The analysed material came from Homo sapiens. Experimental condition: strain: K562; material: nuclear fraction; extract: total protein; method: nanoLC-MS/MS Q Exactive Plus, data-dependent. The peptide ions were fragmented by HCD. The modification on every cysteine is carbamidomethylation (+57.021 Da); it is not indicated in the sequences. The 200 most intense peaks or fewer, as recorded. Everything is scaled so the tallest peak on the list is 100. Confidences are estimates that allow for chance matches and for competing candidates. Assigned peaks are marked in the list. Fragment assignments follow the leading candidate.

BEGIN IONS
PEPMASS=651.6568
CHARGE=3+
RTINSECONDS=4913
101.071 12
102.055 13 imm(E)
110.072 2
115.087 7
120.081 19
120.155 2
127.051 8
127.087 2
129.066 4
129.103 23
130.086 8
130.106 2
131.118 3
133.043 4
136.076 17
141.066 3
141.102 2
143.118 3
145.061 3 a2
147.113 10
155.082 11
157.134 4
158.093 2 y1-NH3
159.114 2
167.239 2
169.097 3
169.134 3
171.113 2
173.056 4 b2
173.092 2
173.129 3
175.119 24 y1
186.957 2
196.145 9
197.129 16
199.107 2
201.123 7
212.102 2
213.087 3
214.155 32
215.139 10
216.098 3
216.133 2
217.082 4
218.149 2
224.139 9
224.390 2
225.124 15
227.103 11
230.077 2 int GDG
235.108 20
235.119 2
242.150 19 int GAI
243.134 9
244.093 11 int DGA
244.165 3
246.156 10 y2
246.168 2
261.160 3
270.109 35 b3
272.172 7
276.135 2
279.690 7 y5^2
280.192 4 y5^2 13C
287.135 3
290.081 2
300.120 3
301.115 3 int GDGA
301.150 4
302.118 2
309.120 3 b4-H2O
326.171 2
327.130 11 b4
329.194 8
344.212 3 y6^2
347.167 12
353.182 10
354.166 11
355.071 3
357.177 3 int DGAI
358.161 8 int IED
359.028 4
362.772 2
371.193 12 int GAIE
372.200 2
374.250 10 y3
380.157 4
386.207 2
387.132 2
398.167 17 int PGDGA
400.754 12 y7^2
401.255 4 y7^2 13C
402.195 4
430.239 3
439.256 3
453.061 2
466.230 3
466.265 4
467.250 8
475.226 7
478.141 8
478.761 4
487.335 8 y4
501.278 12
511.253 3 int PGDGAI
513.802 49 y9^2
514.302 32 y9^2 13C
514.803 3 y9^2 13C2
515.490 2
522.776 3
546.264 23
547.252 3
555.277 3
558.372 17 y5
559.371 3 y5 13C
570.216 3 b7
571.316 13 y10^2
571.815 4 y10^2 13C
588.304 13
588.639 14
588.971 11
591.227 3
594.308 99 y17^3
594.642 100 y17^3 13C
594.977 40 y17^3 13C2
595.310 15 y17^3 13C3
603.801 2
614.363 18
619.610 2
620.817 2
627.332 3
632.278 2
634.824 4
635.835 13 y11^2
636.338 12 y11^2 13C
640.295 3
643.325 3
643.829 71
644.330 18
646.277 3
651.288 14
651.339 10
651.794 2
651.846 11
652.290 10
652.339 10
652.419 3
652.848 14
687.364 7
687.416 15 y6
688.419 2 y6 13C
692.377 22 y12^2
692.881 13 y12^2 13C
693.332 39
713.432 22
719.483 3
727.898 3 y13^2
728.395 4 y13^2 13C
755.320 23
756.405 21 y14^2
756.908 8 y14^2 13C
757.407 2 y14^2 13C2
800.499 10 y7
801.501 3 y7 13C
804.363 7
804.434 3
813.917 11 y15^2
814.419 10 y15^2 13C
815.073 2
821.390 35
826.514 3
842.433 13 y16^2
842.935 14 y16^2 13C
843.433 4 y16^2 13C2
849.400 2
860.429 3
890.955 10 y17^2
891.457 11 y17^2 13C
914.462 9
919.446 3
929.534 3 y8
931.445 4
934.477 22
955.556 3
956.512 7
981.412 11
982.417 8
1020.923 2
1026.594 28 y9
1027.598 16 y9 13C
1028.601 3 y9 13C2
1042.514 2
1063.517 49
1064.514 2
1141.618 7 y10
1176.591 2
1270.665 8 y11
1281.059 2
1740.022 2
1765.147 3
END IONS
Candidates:
1. GDPGDGAIEDPELEAIKAR	99%
Modified residues: none
Formula: C82H133N23O32
Precursor error: -0.1 ppm
Bond coverage: 17 of 18
Organism: Homo sapiens
Order taken from the database: G1-D2